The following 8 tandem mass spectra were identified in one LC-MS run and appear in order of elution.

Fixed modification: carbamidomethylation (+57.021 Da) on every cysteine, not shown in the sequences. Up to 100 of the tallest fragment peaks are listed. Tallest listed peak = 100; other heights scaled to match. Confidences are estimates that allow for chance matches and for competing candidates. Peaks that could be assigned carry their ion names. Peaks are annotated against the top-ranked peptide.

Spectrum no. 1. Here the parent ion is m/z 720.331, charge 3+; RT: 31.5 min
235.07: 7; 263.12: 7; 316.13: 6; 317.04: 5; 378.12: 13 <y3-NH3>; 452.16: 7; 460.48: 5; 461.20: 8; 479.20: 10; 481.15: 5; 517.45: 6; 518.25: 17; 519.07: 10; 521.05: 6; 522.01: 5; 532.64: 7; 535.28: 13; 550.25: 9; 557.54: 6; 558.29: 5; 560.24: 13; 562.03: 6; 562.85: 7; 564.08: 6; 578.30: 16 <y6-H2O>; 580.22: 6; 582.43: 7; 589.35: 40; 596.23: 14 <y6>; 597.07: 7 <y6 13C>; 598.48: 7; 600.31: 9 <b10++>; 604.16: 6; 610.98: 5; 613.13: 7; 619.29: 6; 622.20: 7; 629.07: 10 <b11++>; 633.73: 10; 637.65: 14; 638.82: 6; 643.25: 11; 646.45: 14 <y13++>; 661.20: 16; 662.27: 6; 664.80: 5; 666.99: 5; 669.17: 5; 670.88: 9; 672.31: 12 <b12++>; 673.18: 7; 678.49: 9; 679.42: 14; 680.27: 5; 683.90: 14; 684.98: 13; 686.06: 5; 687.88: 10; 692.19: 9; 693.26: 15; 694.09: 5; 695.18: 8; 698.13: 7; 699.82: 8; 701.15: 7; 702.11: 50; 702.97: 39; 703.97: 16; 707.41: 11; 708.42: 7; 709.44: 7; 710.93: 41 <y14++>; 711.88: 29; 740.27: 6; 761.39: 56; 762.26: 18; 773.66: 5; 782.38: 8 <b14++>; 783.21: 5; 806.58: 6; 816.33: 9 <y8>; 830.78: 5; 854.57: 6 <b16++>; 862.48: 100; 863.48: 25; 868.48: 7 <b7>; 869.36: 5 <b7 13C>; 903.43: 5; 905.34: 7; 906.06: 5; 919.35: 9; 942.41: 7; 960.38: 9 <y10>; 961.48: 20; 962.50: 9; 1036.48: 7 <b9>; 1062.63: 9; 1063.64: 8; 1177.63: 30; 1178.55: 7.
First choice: KPQQQEEPAYGSGYGSGYGR
Estimated confidence: fairly confident
Calculated monoisotopic mass: 2157.9716 Da
Share of listed intensity explained: 16%
Backbone bonds with an ion: 8 of 19
Observed mass: 2157.971 Da

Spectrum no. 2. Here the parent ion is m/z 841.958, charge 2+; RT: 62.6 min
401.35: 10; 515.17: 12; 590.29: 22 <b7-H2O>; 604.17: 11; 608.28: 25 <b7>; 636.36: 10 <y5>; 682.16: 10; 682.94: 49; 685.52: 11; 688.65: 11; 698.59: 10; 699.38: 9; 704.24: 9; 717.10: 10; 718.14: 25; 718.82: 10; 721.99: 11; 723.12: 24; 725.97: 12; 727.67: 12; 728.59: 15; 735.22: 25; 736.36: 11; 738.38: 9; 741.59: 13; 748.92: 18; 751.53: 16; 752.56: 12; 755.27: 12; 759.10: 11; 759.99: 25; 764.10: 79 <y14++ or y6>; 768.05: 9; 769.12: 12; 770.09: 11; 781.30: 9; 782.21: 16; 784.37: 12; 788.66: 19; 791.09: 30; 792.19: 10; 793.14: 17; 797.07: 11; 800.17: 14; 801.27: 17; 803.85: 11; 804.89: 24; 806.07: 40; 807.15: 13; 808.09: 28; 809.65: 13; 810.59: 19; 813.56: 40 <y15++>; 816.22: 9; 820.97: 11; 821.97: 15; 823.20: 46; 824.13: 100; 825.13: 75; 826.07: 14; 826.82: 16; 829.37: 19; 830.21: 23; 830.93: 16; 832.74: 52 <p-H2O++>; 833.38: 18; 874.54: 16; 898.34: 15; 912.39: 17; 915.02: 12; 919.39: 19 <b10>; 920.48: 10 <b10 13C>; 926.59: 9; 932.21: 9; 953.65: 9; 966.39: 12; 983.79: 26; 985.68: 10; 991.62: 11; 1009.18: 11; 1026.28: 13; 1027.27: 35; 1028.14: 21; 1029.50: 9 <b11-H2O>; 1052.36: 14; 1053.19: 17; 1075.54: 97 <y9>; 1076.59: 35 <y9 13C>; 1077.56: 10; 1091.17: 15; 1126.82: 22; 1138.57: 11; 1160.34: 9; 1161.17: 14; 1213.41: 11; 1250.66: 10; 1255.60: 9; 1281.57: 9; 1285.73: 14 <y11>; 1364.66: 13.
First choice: GVGPSPIPVDQFTLQK
Estimated confidence: fairly confident
Calculated monoisotopic mass: 1681.9039 Da
Share of listed intensity explained: 22%
Backbone bonds with an ion: 5 of 15
Observed mass: 1681.901 Da

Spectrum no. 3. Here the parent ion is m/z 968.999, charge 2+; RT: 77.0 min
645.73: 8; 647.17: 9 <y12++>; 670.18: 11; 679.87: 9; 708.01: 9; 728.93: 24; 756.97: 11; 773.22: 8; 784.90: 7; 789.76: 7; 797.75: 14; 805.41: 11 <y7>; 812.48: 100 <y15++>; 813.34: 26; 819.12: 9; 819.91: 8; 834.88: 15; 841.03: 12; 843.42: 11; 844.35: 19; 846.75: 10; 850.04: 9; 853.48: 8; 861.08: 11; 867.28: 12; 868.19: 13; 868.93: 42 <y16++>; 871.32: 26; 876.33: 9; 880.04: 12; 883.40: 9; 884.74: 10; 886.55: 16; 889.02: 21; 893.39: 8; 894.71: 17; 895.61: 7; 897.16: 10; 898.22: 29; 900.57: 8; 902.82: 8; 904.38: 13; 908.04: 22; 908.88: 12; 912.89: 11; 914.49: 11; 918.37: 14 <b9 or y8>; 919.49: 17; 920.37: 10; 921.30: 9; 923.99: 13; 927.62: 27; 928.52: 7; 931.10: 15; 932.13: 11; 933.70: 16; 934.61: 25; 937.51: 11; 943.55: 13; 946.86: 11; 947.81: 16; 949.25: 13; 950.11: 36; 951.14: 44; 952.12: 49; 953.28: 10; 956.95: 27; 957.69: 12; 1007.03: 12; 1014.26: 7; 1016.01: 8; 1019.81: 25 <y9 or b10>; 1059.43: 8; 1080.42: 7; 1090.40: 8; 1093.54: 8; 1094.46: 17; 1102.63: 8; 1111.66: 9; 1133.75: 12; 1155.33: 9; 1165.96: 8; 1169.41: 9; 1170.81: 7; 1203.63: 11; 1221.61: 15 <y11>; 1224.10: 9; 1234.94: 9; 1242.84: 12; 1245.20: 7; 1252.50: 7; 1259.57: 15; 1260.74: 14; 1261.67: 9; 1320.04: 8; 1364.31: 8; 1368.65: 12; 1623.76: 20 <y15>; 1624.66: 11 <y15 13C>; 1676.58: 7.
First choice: SLLPYAADSTIFLDGEPK
Estimated confidence: fairly confident
Calculated monoisotopic mass: 1935.9830 Da
Share of listed intensity explained: 17%
Backbone bonds with an ion: 5 of 17
Observed mass: 1935.983 Da

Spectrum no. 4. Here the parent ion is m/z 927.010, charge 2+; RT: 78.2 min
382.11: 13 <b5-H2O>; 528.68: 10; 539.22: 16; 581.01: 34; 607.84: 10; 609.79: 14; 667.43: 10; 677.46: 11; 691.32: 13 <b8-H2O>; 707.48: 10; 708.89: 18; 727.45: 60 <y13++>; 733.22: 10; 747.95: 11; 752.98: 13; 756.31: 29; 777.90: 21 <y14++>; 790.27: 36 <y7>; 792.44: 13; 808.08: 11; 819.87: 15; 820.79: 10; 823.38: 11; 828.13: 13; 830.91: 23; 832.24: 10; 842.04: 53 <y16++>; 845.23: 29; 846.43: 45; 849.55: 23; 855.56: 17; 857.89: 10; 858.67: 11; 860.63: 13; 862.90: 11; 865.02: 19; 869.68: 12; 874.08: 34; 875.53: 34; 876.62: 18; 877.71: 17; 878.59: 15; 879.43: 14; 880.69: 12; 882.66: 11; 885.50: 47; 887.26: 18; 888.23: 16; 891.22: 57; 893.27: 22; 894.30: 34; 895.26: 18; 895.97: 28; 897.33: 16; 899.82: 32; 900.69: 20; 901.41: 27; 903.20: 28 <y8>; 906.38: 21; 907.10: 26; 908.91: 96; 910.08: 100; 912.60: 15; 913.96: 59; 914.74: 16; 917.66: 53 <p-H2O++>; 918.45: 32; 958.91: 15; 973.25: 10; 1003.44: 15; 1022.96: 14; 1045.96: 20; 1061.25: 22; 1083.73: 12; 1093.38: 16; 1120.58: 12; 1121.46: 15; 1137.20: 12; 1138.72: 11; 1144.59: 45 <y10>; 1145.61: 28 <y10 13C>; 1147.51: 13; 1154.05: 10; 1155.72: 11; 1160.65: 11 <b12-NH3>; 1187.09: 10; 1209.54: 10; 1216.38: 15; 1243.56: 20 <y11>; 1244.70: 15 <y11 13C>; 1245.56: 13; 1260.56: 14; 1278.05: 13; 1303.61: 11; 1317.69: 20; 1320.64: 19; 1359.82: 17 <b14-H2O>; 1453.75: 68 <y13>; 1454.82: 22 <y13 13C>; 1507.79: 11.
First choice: VAAGTPLVQLLNLSDGER
Estimated confidence: fairly confident
Calculated monoisotopic mass: 1852.0054 Da
Share of listed intensity explained: 23%
Backbone bonds with an ion: 7 of 17
Observed mass: 1852.005 Da

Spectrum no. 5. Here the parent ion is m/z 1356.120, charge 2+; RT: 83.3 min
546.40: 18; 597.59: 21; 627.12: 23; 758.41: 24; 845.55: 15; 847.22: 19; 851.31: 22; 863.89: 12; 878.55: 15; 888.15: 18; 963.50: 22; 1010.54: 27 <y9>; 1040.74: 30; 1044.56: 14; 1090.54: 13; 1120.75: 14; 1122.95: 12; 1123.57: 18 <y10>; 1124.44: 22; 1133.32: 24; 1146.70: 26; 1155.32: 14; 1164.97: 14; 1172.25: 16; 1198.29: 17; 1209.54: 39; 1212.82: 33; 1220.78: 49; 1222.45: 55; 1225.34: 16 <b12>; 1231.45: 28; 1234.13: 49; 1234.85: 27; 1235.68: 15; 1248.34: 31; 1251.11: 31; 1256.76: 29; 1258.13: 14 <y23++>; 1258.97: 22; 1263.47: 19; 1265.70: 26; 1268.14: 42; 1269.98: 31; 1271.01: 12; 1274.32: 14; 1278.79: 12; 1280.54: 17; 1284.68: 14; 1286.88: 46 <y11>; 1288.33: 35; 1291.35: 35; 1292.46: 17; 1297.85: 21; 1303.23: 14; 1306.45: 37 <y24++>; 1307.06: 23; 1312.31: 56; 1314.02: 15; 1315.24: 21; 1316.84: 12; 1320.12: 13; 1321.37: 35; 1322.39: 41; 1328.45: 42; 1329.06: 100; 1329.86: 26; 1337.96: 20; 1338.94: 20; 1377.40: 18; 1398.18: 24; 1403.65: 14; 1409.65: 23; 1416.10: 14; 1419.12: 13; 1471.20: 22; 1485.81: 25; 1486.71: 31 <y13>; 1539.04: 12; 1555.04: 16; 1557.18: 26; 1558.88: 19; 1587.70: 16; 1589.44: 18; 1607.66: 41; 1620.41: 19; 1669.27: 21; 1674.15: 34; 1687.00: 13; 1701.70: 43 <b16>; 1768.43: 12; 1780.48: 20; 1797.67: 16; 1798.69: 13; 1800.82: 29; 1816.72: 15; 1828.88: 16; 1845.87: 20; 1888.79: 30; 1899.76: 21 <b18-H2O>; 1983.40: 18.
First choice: VPGLEDDNGQEAAEYLSECLLSSSK
Estimated confidence: fairly confident
Calculated monoisotopic mass: 2710.2280 Da
Share of listed intensity explained: 11%
Backbone bonds with an ion: 6 of 24
Observed mass: 2710.225 Da

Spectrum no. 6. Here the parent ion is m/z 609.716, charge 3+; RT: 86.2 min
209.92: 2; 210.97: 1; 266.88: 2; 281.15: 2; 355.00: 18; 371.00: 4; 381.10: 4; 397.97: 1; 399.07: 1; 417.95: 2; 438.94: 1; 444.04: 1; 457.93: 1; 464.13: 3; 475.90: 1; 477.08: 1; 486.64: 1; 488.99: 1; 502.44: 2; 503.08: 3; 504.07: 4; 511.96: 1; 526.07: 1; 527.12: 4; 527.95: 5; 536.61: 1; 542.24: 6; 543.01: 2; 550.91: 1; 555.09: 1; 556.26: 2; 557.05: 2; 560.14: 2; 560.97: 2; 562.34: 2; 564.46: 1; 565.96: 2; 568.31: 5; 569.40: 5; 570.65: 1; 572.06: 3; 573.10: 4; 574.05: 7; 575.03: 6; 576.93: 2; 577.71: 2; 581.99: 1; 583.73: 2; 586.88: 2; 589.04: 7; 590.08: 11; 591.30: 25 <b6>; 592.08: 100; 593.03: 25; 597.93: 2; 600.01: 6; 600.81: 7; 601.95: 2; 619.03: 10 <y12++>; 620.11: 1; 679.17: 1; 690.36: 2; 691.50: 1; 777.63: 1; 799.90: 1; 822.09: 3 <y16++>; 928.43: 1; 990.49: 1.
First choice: IAPPLVVPLPTGELLLGK
Estimated confidence: fairly confident
Calculated monoisotopic mass: 1826.1281 Da
Share of listed intensity explained: 11%
Backbone bonds with an ion: 2 of 17
Observed mass: 1826.126 Da

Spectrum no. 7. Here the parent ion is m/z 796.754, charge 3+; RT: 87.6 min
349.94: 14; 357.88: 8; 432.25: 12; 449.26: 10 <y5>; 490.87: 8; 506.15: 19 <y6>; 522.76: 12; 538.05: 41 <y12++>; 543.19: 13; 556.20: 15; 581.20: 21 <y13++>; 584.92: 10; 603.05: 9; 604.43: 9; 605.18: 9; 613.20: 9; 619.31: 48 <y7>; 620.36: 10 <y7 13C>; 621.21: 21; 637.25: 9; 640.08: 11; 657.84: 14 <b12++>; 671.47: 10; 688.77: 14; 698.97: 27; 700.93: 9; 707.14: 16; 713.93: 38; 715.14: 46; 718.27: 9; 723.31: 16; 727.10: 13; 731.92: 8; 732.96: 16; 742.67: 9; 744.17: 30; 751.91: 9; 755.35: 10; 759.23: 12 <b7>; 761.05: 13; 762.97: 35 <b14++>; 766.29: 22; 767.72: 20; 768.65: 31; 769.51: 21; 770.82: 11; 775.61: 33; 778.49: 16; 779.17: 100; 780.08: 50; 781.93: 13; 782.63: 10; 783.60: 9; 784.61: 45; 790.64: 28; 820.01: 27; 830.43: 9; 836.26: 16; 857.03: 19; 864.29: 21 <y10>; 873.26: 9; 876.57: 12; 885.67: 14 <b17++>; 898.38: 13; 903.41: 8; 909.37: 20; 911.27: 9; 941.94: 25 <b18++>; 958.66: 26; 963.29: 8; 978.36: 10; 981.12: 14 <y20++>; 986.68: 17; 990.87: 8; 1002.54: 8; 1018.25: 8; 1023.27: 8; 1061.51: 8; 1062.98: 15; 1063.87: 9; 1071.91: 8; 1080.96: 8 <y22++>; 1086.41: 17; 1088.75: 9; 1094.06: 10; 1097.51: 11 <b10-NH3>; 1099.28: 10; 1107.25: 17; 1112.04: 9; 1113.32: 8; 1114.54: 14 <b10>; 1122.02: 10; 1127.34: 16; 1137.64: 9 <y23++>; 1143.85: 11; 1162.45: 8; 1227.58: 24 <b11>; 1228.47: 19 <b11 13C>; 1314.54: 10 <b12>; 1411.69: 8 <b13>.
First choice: NLSLEDSELLLSPISSALGSGSAK
Estimated confidence: confident
Calculated monoisotopic mass: 2387.2431 Da
Share of listed intensity explained: 23%
Backbone bonds with an ion: 12 of 23
Observed mass: 2387.240 Da

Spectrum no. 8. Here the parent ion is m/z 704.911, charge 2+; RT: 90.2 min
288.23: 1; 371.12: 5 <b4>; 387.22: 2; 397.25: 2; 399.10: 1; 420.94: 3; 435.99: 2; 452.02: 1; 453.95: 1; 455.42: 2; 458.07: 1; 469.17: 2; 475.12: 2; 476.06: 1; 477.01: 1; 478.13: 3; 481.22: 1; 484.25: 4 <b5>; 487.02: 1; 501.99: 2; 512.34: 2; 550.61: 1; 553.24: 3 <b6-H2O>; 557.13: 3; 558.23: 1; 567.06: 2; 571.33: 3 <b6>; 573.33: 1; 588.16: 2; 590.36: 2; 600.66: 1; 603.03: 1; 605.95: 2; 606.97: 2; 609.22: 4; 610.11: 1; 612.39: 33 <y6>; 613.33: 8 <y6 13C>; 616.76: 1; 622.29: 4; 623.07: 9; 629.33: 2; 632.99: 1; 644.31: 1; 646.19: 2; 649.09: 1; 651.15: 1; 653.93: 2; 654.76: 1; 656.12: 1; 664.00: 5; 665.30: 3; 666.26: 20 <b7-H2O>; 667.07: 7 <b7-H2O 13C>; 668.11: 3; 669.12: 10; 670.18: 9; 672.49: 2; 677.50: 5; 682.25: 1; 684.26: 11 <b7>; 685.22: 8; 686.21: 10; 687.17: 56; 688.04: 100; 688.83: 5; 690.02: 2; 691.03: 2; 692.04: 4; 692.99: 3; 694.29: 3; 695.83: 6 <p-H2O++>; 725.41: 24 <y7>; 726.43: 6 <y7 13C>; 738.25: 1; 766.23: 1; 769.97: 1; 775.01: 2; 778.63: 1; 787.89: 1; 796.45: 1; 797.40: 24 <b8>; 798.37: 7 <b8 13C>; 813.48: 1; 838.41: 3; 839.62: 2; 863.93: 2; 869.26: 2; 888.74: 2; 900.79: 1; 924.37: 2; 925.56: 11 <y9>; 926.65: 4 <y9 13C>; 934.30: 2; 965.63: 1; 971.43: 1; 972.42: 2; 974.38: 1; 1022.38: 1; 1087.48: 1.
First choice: [Acetyl]-AADALSIIPGAVLR
Estimated confidence: confident
Calculated monoisotopic mass: 1407.8086 Da
Share of listed intensity explained: 34%
Backbone bonds with an ion: 5 of 13
Observed mass: 1407.807 Da

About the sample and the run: Proteins were proteolysed with trypsin. Peptides were fragmented with CID. The fragment scans are low resolution (about ±0.5 m/z).